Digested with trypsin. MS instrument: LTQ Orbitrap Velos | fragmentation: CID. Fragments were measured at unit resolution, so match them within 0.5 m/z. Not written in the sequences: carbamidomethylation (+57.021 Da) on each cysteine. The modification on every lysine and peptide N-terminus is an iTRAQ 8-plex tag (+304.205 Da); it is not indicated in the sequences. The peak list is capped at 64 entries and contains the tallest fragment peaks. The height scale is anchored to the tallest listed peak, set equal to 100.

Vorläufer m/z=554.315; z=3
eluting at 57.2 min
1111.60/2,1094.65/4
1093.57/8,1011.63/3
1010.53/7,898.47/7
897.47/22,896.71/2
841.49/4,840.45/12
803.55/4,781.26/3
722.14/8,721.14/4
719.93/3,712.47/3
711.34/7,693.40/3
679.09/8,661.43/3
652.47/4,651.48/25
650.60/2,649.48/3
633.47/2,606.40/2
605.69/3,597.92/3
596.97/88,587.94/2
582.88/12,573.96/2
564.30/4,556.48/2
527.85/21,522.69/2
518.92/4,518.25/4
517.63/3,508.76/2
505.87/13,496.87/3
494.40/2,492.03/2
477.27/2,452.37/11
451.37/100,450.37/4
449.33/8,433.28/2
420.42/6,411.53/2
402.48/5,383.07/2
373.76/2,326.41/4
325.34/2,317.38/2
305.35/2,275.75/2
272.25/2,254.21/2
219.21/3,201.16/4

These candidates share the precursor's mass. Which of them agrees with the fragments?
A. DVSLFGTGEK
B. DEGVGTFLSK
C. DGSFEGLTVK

C, namely DGSFEGLTVK. For the b and y ions, the match counts are 5 for A, 9 for B and 14 for C.

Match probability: 99%
Interpreted peaks: 451.37 (y1); 596.97 (b9-H2O++); 651.48 (y3); 897.47 (b6); 505.87 (b7++); 840.45 (b5); 452.37 (y1 M+1); 1093.57 (b8-H2O); 1010.53 (b7); 711.34 (b4); 898.47 (b6 M+1); 420.42 (b1); 652.47 (y3 M+1); 564.30 (b3); 841.49 (b5 M+1); 1094.65 (b8-H2O M+1); 803.55 (y5-H2O); 1011.63 (b7 M+1); 712.47 (b4 M+1); 693.40 (b4-H2O); 1111.60 (b8); 275.75 (y2++); 477.27 (b2)